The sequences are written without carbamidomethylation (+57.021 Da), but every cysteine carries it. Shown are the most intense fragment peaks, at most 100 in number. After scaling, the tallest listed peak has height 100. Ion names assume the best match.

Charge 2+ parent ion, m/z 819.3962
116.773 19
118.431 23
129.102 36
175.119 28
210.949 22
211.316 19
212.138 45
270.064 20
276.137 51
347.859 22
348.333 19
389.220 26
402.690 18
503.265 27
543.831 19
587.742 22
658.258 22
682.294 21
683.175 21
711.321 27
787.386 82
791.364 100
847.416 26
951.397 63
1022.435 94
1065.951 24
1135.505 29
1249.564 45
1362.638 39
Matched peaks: 129.102 y1-H2O; 212.138 b2-CH4SO; 276.137 b2; 389.220 b3; 503.265 b4; 791.364 y7; 847.416 b7; 951.397 y8; 1022.435 y9; 1135.505 y10; 1249.564 y11; 1362.638 y12
Possible identities:
1. M(ox)KLNIACPTTGCQK	90%
Formula: C66H116N20O22S3
Error: +2.6 ppm
Bonds covered: 6 of 13
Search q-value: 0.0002
Species: Marchantia polymorpha
Measured neutral mass: 1636.778 Da

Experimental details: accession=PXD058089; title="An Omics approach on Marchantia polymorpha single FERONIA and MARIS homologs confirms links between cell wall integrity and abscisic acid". Taxonomy: Marchantia polymorpha. Recorded for this sample: run type: fraction series; material: thallus with rhizoids; pooled conditions: Tak-1, Tak-2, Mpfer-1, Mpmri-1; extract: strong cation exchange fractionation; fraction: SCX fraction 8. Digest: trypsin. Mass spectrometer Q Exactive Plus, fragmentation HCD.